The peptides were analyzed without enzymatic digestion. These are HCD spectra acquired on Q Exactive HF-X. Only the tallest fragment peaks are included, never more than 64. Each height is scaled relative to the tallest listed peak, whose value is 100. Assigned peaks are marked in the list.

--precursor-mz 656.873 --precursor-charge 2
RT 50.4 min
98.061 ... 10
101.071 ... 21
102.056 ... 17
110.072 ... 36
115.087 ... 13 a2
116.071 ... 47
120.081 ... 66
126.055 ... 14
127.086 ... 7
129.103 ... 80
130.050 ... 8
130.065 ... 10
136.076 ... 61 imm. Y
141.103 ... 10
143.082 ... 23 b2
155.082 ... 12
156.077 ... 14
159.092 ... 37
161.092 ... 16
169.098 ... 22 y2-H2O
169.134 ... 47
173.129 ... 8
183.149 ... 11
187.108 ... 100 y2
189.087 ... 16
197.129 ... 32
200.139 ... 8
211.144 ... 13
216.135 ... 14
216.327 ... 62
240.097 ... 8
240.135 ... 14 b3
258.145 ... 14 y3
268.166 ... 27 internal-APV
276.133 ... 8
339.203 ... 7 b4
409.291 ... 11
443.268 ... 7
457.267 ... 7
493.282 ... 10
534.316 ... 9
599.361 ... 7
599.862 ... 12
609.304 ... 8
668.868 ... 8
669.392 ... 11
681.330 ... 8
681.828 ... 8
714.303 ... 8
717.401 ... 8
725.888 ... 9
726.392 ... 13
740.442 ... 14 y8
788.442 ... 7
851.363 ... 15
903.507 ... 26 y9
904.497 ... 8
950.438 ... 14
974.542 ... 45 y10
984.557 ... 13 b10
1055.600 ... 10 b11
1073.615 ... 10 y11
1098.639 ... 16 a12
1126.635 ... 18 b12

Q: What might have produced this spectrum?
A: AAPVAYAARLAAPA
Confidence in the match: secure, 99%
Competing matches: nothing close

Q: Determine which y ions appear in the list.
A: y2, y3, y8, y9, y10 and y11.

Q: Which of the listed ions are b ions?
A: b2, b3, b4, b10, b11 and b12.

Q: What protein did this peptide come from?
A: Calphotin-like (HERILL_LOCUS5707, A0A7R8UL47), residues 229 to 242.